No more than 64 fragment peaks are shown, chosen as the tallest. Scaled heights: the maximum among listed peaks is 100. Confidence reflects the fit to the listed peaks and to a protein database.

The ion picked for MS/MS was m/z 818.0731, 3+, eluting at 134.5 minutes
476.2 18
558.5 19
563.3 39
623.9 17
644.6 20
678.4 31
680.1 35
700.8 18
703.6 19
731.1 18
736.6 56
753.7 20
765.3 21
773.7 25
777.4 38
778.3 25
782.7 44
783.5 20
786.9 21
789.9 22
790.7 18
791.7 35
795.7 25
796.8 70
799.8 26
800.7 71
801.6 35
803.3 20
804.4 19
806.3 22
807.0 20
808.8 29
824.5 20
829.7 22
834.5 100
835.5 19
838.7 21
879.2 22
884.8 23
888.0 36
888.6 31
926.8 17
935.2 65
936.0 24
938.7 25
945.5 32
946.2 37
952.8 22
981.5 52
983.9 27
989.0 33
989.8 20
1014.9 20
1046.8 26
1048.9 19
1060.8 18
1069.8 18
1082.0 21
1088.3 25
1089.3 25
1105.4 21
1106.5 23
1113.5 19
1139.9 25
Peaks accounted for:
y4: 476.2
y5: 563.3
y6: 678.4
y7: 777.4
y8: 834.5
y9: 981.5
y20^2: 1069.8
b12^2: 644.6
b13^2: 680.1
b14^2: 736.6
b16^2: 838.7
b17^2: 888.0
b18^2: 945.5
b19^2: 989.0
b20^2: 1046.8
b21^2: 1082.0
b22^2: 1139.9
b17-H2O^2: 879.2
y7+i: 778.3
y8+i: 835.5
Peptide call: KVSLNDGDPFTIALFGVDSDADR (99%)
Chemical formula: C107H166N28O38 | Matched intensity: 37% | Bond coverage: 12 of 22 | From protein: Cell envelope-related transcriptional attenuator (NWMN_2211, A0A0H3KIE3) | Observed mass: 2451.197 Da

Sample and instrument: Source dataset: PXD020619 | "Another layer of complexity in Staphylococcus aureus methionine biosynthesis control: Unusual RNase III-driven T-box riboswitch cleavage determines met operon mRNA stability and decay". The sample analysed here came from Staphylococcus aureus subsp. aureus str. Newman. Experimental condition: strain: Newman; material: cells; medium: chemically defined medium without methionine; treatment: methionine addition after methionine deprivation; dose: 10 mM methionine; time: 60 min after methionine addition; method: Orbitrap Elite, label-free. Protein digestion was performed with trypsin. The fragments were produced by CID. Fragment tolerance: 0.5 m/z.